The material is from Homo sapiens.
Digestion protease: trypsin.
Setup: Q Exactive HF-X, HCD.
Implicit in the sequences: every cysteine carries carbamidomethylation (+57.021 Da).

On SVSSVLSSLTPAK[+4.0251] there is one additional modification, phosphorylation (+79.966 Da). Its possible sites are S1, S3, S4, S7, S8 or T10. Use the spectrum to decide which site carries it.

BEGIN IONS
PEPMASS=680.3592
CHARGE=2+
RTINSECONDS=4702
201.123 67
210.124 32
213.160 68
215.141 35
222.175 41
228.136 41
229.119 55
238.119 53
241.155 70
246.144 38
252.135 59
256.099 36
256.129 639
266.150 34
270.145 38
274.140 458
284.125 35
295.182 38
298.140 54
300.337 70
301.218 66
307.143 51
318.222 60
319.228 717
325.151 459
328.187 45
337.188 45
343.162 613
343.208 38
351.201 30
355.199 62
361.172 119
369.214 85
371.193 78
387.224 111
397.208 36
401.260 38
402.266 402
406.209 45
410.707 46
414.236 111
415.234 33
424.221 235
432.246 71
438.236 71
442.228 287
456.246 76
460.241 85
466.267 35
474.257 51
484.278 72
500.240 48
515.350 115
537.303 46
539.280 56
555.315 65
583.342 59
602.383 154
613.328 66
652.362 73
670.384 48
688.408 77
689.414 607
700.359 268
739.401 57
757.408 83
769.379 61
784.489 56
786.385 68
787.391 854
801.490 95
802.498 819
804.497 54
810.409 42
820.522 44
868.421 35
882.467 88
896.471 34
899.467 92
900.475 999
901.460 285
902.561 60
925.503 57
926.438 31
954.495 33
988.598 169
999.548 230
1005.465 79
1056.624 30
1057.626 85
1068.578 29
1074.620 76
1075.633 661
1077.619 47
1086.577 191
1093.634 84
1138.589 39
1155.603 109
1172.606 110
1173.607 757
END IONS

With the modification at T10, the peptide reads SVSSVLSSLT[+79.9663]PAK[+4.0251]. Agreement with y4 at 500.240 and y5 at 613.328 is found for T10 but not for S8. The ions y4 at 500.240, y5 at 613.328 and y6 at 700.359 fit T10 and not S7. y6 at 700.359, y7 at 787.391 and y8 at 900.475 will fit T10 but will not fit S4.

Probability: 99%
Explained peaks: int(LS) at 201.12, int(VL) at 213.16, y2 at 222.18, a3 at 246.14, b3-H2O at 256.13, b3 at 274.14, y3-H2O at 301.22, y3 at 319.23, b4-H2O at 343.16, b4 at 361.17, int(SSVL) at 387.22, y4-H3PO4 at 402.27, a5 at 432.25, b5-H2O at 442.23, b5 at 460.24, y4 at 500.24, y5-H3PO4 at 515.35, b6-H2O at 555.32, y6-H3PO4 at 602.38, y5 at 613.33, y7-H3PO4 at 689.41, y6 at 700.36, y7-H2O at 769.38, y7 at 787.39, y8-H3PO4 at 802.50, y8-H2O at 882.47, y8 at 900.48, y10-H3PO4 at 988.60, y9 at 999.55, y11-H3PO4 at 1075.63, y10 at 1086.58, y11-H2O at 1155.60, y11 at 1173.61